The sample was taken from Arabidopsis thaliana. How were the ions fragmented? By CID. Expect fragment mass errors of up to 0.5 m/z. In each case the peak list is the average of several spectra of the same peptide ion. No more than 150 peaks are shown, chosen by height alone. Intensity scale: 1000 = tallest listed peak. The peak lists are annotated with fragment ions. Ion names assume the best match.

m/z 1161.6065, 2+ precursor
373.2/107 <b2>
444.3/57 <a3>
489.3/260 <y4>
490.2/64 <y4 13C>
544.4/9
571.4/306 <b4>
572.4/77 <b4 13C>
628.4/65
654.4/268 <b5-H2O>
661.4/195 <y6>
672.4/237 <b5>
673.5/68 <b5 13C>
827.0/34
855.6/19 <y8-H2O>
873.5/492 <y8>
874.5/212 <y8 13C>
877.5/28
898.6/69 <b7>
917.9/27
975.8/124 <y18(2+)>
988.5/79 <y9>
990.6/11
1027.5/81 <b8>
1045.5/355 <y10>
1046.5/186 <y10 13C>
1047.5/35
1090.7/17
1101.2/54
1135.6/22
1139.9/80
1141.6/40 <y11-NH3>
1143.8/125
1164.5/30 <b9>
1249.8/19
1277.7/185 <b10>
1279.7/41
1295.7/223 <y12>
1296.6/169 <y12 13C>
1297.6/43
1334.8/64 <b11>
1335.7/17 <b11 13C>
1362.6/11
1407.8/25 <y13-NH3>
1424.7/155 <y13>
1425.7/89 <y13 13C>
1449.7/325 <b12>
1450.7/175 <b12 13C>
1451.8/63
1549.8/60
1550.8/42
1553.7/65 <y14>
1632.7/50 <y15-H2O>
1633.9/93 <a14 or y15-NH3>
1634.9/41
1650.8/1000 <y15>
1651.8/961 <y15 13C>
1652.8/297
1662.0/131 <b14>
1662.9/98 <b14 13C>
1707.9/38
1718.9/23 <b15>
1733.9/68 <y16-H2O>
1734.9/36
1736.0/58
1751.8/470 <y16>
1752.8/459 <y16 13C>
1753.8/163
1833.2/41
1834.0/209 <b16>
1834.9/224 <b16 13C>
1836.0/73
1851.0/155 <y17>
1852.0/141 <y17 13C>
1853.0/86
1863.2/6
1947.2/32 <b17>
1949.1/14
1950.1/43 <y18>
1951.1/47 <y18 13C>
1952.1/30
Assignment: [iTRAQ4plex]-VEVVTPEEHLGDVIGDLNSR, probability 0.99
Molecular formula: C97[13C]3H164N27[15N]O35
Share of listed intensity explained: 84%
Backbone bonds with an ion: 15 of 19
From protein: Elongation factor G, chloroplastic (CPEFG, Q9SI75)
Residues: 694-713
Protein's organism: Arabidopsis thaliana
Residues the ladder does not order: V1-E2, V13-I14, N18-R20